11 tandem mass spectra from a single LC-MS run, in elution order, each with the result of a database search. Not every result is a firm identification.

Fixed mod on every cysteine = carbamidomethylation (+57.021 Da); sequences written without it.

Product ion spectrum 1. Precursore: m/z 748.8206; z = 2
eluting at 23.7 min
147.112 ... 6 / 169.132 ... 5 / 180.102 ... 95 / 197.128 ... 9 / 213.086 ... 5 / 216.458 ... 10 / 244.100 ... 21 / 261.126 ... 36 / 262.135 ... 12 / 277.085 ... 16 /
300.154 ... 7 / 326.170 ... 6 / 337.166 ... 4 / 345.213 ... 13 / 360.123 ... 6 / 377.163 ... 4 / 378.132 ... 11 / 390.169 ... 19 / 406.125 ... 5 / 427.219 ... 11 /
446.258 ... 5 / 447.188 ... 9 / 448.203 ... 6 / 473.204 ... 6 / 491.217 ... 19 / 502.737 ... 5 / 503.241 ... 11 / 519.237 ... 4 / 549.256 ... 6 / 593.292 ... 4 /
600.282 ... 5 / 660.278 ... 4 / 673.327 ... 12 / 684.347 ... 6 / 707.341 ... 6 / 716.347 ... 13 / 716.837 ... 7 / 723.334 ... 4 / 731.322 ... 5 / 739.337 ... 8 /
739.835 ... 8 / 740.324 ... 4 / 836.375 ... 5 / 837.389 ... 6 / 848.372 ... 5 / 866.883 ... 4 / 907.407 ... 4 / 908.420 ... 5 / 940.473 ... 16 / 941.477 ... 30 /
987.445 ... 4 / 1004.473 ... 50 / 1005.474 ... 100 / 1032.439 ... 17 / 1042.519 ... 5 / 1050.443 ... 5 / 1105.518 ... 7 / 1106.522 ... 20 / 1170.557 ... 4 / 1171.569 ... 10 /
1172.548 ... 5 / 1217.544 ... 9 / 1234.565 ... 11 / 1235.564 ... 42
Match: LGEM(ox)W(ox)NNTAADDK
Est. probability: 40%
Peak assignments:
147.112 → y1
262.135 → y2
377.163 → y3
448.203 → y4
519.237 → y5
848.372 → y8
1050.443 → y9
300.154 → b3
447.188 → b4
1032.439 → y9-H2O

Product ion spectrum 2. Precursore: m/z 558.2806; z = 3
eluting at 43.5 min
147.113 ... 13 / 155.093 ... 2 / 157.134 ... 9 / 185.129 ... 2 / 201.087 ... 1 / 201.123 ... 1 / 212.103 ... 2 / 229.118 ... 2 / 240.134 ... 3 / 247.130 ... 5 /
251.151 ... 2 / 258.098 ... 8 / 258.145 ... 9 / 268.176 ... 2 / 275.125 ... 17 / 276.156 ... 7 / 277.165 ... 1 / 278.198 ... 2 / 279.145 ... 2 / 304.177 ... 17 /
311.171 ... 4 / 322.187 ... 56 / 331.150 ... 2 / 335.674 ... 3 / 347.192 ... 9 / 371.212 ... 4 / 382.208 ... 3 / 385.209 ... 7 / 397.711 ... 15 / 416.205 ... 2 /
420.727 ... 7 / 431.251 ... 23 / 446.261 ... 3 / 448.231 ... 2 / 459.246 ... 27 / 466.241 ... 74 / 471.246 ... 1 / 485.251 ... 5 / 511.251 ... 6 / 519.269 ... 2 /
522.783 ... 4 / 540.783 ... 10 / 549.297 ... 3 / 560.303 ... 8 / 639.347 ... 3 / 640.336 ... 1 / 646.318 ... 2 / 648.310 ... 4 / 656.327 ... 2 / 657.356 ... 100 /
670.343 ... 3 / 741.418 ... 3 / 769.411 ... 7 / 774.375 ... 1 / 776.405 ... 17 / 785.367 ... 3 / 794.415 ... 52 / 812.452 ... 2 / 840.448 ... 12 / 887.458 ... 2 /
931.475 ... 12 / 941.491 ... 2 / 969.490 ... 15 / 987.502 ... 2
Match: RDMLESTAIHWASR
Est. probability: 50%
Peak assignments:
519.269 → y4
656.327 → y5
769.411 → y6
385.209 → y6(2+)
840.448 → y7
420.727 → y7(2+)
941.491 → y8

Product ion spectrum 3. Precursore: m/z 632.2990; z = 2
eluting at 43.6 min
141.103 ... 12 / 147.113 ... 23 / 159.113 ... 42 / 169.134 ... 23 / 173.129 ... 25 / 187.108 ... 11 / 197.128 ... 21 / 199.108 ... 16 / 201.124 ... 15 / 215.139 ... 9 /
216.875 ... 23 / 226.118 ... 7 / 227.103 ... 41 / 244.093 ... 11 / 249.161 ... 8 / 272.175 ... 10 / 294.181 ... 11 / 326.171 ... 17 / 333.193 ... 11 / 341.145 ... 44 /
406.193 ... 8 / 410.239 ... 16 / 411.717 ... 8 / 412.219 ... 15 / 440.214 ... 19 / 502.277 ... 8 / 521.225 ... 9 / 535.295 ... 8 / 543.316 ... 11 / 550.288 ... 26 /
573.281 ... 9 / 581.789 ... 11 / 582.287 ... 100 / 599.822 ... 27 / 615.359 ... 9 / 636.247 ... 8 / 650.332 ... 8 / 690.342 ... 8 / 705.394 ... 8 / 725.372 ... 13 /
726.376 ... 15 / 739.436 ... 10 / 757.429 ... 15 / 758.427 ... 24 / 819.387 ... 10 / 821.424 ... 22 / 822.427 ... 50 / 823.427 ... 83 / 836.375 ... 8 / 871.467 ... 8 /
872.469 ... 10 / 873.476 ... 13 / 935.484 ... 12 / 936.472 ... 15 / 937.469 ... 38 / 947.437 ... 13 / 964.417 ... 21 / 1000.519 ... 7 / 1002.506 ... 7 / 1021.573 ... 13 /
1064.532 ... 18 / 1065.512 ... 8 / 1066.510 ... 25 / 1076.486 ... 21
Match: IWTNIDN(deam)DGSK
Est. probability: 55%
Peak assignments:
147.113 → y1
406.193 → y4
521.225 → y5
636.247 → y6
964.417 → y9
272.175 → a2

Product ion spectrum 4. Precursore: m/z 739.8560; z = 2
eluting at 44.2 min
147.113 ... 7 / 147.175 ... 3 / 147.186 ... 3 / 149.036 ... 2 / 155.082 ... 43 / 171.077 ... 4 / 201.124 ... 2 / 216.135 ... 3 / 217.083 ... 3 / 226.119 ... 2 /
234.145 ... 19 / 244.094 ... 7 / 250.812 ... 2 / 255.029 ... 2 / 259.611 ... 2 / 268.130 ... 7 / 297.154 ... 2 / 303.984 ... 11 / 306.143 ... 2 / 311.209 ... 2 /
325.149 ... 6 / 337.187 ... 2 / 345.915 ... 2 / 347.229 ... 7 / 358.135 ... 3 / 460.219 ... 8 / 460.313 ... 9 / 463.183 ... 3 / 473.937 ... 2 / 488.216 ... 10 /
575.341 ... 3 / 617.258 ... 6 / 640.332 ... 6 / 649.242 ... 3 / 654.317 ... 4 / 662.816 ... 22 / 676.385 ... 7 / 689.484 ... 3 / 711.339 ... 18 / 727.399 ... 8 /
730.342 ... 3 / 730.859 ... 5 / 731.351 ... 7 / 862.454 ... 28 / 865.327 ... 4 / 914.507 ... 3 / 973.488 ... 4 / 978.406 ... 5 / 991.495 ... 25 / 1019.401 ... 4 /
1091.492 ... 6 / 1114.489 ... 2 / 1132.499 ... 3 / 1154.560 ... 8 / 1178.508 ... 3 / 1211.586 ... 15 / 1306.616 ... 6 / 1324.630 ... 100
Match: GPP(ox)GYEGETDIISK
Est. probability: 90%
Molecular formula: C64H99N15O25
Intensity explained: 80%
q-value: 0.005
Species: Bos taurus
Peak assignments:
147.113 → y1
234.145 → y2
347.229 → y3
460.313 → y4
575.341 → y5
676.385 → y6
862.454 → y8
991.495 → y9
1154.560 → y10
1211.586 → y11
1324.630 → y12
662.816 → y12(2+)
711.339 → y13(2+)
155.082 → b2
268.130 → b3
325.149 → b4
488.216 → b5
617.258 → b6
1019.401 → b10
216.135 → y2-H2O
973.488 → y9-H2O
1306.616 → y12-H2O
297.154 → a4
460.219 → a5
730.859 → precursor-H2O(2+)
731.351 → precursor-NH3(2+)
171.077 → internal P(ox)G
201.124 → internal IS
217.083 → internal TD
463.183 → internal P(ox)GYE
649.242 → internal P(ox)GYEGE

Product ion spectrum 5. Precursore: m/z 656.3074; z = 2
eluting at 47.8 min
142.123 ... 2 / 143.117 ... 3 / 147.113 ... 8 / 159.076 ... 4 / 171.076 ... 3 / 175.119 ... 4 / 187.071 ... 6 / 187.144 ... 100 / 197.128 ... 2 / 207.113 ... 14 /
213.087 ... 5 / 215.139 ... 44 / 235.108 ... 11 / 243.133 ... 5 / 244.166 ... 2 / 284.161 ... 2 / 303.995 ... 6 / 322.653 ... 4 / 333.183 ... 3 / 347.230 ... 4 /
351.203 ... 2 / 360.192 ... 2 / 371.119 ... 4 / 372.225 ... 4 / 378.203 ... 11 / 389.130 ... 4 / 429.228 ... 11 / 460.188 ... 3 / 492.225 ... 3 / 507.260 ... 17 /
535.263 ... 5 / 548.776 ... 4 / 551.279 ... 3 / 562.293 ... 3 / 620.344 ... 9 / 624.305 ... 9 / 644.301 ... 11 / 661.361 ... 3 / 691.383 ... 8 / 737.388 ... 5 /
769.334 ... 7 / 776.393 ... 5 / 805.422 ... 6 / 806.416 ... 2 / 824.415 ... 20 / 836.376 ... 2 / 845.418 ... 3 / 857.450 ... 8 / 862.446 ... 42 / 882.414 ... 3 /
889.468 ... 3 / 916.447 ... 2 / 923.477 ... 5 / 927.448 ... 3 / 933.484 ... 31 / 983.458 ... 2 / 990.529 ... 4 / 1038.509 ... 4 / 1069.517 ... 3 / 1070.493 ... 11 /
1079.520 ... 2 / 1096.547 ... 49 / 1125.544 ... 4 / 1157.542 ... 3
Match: ADSDVSSVAEGFK
Est. probability: 40%
Peak assignments:
147.113 → y1
351.203 → y3
551.279 → y5
737.388 → y7
824.415 → y8
923.477 → y9
1038.509 → y10
1125.544 → y11
187.071 → b2
389.130 → b4
360.192 → y7-H2O(2+)
371.119 → b4-H2O
159.076 → a2

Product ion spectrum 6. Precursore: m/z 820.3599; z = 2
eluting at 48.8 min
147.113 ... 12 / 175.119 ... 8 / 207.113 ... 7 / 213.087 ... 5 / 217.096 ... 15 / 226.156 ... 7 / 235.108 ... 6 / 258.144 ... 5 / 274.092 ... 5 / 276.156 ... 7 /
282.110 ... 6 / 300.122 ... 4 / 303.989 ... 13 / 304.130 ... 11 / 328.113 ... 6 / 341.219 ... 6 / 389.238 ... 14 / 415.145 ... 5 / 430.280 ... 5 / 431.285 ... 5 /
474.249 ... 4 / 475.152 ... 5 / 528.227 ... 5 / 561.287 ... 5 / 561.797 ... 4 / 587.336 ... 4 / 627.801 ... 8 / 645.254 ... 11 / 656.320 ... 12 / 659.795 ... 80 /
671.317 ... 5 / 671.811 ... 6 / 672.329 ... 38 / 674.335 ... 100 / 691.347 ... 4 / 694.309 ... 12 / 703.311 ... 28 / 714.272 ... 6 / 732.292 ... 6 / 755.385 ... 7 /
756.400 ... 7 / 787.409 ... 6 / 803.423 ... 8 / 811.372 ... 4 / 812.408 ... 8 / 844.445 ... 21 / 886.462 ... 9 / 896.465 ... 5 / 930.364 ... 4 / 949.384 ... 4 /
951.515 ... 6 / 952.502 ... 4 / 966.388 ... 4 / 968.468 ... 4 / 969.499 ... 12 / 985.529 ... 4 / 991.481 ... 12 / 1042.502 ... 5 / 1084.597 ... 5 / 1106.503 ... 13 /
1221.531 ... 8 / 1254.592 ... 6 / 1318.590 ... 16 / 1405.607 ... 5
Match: FSSPDDM(ox)GLP(ox)GDLEK
Est. probability: 90%
Molecular formula: C69H106N16O28S
Intensity explained: 65%
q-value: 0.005
Species: Bos taurus
Peak assignments:
147.113 → y1
276.156 → y2
389.238 → y3
561.287 → y5
674.335 → y6
844.445 → y8
991.481 → y9
1106.503 → y10
1221.531 → y11
1318.590 → y12
659.795 → y12(2+)
1405.607 → y13
703.311 → y13(2+)
235.108 → b2
966.388 → b9
258.144 → y2-H2O
656.320 → y6-H2O
1042.502 → y10-CH4SO
1254.592 → y12-CH4SO
694.309 → y13-H2O(2+)
217.096 → b2-H2O
304.130 → b3-H2O
207.113 → a2
213.087 → internal PD
328.113 → internal PDD
415.145 → internal SPDD
475.152 → internal PDDM(ox)
528.227 → internal P(ox)GDLE
645.254 → internal PDDM(ox)GL

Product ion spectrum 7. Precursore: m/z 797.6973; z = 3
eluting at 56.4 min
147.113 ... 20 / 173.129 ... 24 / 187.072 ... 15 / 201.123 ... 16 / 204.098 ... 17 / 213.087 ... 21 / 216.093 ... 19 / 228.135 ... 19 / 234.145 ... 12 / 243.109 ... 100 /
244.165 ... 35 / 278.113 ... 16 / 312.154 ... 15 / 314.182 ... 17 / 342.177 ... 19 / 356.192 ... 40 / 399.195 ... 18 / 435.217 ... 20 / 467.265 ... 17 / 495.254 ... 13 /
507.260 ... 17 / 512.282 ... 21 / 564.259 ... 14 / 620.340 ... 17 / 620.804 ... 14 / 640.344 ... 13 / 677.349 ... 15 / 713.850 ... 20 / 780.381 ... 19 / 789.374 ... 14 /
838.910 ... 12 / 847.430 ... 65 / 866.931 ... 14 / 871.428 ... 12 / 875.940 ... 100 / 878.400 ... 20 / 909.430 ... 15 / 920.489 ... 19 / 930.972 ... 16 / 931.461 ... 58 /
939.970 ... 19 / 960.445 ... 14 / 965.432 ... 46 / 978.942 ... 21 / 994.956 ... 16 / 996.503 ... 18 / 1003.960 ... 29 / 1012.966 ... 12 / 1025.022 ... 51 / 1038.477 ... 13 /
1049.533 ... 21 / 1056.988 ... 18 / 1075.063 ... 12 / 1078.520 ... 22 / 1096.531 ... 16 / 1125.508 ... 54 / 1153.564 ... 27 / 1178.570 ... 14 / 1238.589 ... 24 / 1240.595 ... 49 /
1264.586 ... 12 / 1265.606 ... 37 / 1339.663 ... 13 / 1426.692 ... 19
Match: PGQFIHTNWTGHGGSVSSSSYNA
Est. probability: 60%
Peak assignments:
204.098 → y2
789.374 → b15(2+)
838.910 → b16(2+)
1012.966 → b20(2+)
187.072 → y2-NH3
878.400 → b8-NH3
960.445 → b19-H2O(2+)
1003.960 → b20-H2O(2+)

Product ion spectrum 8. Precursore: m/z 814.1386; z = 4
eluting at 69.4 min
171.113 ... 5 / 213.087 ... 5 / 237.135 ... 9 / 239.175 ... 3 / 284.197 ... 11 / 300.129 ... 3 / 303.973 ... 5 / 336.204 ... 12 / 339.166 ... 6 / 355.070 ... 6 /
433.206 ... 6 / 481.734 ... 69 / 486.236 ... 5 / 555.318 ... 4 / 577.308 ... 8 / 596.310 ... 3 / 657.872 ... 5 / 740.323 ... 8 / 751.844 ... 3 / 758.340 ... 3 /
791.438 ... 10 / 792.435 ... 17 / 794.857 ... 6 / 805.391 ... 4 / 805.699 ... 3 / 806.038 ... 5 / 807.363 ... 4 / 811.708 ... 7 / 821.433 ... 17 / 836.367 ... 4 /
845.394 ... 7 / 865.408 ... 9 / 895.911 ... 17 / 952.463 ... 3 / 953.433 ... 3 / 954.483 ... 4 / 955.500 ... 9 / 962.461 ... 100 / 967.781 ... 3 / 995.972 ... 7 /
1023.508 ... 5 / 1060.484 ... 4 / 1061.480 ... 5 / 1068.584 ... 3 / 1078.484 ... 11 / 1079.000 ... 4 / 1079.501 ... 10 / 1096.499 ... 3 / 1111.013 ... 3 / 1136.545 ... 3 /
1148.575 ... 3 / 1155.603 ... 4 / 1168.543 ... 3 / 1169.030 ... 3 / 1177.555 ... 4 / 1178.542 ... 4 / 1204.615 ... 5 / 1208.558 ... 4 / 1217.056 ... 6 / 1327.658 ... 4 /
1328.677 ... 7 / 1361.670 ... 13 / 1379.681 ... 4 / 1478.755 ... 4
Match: VHVPSGPFPDTESLTTSETGNSDISRHESLG
Est. probability: 90%
Molecular formula: C137H213N39O53
Intensity explained: 26%
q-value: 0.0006
Species: Bos taurus
Peak assignments:
794.857 → y15(2+)
845.394 → y16(2+)
895.911 → y17(2+)
952.463 → y18(2+)
995.972 → y19(2+)
1060.484 → y20(2+)
1111.013 → y21(2+)
1168.543 → y22(2+)
1217.056 → y23(2+)
811.708 → y23(3+)
237.135 → b2
336.204 → b3
577.308 → b6
821.433 → b8
1178.542 → b23(2+)
171.113 → y2-H2O
836.367 → y16-H2O(2+)
1208.558 → y23-NH3(2+)
339.166 → internal PSGP
486.236 → internal PSGPF

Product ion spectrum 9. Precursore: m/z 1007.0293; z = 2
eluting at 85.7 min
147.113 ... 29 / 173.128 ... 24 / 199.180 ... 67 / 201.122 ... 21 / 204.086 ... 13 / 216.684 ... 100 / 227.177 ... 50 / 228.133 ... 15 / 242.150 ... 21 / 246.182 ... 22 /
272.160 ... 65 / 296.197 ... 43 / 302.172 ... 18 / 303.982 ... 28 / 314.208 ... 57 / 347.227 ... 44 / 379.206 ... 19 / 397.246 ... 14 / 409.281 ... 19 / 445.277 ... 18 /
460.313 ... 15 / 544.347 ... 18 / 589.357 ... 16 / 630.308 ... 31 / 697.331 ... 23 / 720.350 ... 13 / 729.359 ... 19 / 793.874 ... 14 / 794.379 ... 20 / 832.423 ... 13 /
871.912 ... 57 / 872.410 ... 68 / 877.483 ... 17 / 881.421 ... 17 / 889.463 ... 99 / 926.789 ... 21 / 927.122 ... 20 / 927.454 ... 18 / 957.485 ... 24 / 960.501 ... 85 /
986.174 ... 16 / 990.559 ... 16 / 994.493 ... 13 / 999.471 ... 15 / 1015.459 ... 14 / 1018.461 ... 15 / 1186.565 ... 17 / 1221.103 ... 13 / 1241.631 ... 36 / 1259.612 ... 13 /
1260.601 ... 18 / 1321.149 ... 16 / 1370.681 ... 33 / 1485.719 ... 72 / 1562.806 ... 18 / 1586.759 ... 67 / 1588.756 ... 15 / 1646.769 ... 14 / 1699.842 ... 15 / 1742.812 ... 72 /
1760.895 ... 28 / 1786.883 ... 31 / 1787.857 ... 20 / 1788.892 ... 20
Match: LISLTDEN(-nh3)ALAGNEELTVK
Est. probability: 30%
Peak assignments:
147.113 → y1
246.182 → y2
347.227 → y3
460.313 → y4
589.357 → y5
889.463 → y8
960.501 → y9
1241.631 → y12
1370.681 → y13
1485.719 → y14
1586.759 → y15
793.874 → y15(2+)
1699.842 → y16
1786.883 → y17
227.177 → b2
314.208 → b3
296.197 → b3-H2O
409.281 → b4-H2O
199.180 → a2
173.128 → internal IS-CO
201.122 → internal IS
242.150 → internal LAG
302.172 → internal SLT
794.379 → y15(2+)+i

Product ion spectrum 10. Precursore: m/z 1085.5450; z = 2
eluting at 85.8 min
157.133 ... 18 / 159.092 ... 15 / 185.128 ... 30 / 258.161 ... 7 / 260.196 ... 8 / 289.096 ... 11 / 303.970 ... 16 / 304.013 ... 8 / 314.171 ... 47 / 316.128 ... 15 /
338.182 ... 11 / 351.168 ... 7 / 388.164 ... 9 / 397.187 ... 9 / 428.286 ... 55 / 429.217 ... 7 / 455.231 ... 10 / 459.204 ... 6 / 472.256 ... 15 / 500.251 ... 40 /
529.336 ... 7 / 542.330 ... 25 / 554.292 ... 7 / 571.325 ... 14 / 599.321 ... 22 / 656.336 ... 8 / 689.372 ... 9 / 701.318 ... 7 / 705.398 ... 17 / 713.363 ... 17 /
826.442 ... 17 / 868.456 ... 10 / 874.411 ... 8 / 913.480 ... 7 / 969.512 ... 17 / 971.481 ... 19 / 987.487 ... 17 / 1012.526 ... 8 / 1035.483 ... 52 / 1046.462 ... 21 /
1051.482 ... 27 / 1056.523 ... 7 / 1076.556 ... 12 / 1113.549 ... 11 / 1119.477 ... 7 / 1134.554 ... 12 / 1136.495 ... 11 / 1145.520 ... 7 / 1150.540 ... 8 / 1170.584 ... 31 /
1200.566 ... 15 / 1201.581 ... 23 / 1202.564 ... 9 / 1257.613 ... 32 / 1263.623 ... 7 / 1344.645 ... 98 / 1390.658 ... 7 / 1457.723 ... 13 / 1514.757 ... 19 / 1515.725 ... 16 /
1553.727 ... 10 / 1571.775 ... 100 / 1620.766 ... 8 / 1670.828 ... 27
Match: ALEWVGGISSGGSTYYNPALK
Est. probability: 75%
Peak assignments:
260.196 → y2
428.286 → y4
542.330 → y5
705.398 → y6
868.456 → y7
969.512 → y8
1056.523 → y9
1113.549 → y10
1170.584 → y11
1257.613 → y12
1344.645 → y13
1457.723 → y14
1514.757 → y15
1571.775 → y16
1670.828 → y17
185.128 → b2
314.171 → b3
500.251 → b4
599.321 → b5
656.336 → b6
713.363 → b7
826.442 → b8
913.480 → b9
1201.581 → b13
157.133 → a2
472.256 → a4
571.325 → a5
1076.556 → precursor-H2O(2+)
316.128 → internal EW
159.092 → Imm-W

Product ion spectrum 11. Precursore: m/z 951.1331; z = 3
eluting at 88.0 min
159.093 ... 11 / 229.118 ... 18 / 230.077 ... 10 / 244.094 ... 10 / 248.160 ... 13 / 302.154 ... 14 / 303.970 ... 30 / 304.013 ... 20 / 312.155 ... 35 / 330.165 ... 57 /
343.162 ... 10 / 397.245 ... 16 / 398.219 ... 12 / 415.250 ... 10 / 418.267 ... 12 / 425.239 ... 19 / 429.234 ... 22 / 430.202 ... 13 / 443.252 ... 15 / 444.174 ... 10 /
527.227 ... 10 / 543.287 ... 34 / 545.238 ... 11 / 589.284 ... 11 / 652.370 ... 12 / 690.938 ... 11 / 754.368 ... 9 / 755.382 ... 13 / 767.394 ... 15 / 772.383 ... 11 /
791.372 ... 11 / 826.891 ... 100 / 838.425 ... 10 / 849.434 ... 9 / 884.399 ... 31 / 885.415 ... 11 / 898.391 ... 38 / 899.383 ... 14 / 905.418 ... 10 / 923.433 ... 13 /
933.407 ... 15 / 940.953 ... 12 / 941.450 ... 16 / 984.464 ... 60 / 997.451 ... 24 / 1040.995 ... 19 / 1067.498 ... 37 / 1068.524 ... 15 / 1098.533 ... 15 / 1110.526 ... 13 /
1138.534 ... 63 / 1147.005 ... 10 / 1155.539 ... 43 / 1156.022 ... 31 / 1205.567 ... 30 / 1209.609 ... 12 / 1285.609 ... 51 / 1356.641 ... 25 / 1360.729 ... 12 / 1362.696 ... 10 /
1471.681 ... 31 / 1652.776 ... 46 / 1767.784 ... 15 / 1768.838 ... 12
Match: unassigned

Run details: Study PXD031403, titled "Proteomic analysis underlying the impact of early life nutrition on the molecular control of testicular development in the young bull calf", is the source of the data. Derived from Bos taurus. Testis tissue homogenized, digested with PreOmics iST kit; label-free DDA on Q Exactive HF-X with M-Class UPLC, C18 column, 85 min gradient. Sample details: material: testes parenchyma. Enzyme used for proteolysis: trypsin. Ion dissociation was performed by HCD.